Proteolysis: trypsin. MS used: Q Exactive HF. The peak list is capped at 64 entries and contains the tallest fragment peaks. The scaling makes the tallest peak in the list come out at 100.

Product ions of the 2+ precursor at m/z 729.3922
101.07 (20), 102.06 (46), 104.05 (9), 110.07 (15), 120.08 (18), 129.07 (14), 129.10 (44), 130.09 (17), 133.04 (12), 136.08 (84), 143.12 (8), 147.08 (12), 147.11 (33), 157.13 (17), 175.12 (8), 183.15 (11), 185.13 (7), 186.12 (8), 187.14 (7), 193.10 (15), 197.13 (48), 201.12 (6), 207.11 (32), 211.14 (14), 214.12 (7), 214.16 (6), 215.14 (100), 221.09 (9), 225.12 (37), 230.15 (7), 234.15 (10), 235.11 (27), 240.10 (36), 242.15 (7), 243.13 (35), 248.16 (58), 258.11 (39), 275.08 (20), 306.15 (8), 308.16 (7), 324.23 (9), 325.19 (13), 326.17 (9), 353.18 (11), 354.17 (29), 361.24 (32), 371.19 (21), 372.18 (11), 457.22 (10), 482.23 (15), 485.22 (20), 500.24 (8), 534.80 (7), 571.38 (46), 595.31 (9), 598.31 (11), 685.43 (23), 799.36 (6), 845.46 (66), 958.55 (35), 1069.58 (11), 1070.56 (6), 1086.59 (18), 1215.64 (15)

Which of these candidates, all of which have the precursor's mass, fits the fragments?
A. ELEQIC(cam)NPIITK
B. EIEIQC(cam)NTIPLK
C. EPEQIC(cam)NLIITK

Selected: A, ELEQIC(cam)NPIITK.

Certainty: 0.99
Assignments: imm(Q) = 101.07; a1 = 102.06; y1-H2O = 129.10; y1-NH3 = 130.09; imm(C(cam)) = 133.04; y1 = 147.11; PI-CO internal = 183.15; PI internal = 211.14; QI-CO internal = 214.16; a2 = 215.14; b2-H2O = 225.12; y2-H2O = 230.15; EQ-H2O internal = 240.10; QI internal = 242.15; b2 = 243.13; y2 = 248.16; EQ internal = 258.11; C(cam)N internal = 275.08; PII internal = 324.23; NPI internal = 325.19; LEQ-H2O internal = 353.18; b3-H2O = 354.17; y3 = 361.24; LEQ internal = 371.19; b3 = 372.18; b4-H2O = 482.23; IC(cam)NP internal = 485.22; b4 = 500.24; y9-H2O++ = 534.80; y5 = 571.38; b5-H2O = 595.31; y6 = 685.43; y7 = 845.46; y8 = 958.55; y9-NH3 = 1069.58; y9 = 1086.59; y10 = 1215.64